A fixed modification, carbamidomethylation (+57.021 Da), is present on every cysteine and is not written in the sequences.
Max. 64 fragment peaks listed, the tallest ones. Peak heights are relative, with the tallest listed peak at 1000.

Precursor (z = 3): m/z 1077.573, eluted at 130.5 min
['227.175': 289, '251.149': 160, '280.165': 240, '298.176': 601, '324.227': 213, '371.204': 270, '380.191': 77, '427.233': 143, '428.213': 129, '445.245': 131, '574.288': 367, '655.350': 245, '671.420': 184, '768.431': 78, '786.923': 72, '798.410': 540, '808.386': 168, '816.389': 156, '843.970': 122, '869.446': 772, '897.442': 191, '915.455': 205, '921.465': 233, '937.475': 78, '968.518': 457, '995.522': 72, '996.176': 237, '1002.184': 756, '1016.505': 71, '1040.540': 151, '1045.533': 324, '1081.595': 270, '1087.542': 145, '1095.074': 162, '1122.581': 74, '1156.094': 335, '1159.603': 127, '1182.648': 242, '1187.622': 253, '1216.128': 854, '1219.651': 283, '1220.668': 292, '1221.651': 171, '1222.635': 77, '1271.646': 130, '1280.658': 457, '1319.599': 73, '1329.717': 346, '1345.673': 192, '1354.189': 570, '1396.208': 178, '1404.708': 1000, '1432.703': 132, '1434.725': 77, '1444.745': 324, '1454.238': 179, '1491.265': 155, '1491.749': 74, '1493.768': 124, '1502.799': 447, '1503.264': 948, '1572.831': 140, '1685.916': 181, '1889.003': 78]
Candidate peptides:
- LLPVTFEGGQVTSTDLKDFTLVAGQLEHSK (very strong)
Elemental formula: C145H232N36O47 | Explained intensity: 66% | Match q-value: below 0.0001 | Taxon: Pseudomonas aeruginosa
Interpreted peaks: 1404.708 -> y26²⁺, 1216.128 -> y23²⁺, 869.446 -> y8, 1002.184 -> y28³⁺, 298.176 -> internal PVT, 1354.189 -> y25²⁺, 798.410 -> y7, 1280.658 -> y24²⁺, 968.518 -> y9, 574.288 -> internal PVTFE, 1329.717 -> b13, 1045.533 -> y19²⁺, 1444.745 -> y13, 227.175 -> b2, 1081.595 -> y10, 371.204 -> y3, 1187.622 -> y22²⁺, 1182.648 -> y11, 280.165 -> internal PVT-H2O, 324.227 -> b3, 1345.673 -> y25-NH3²⁺, 671.420 -> b6, 1685.916 -> y15, 1454.238 -> y27²⁺, 1396.208 -> y26-NH3²⁺, 1095.074 -> y20²⁺, 1572.831 -> y14, 445.245 -> internal PVTF, 1271.646 -> y24-H2O²⁺, 428.213 -> internal GQLE, 1493.768 -> y28-H2O²⁺, 380.191 -> internal LEH, 786.923 -> y14²⁺, 1016.505 -> b19-NH3²⁺

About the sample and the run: The sample comes from Pseudomonas aeruginosa PAO1. The sample: strain: PAO1; material: cell lysate; medium: iron-starvation medium. Enzyme used for proteolysis: trypsin. MS instrument: Q Exactive.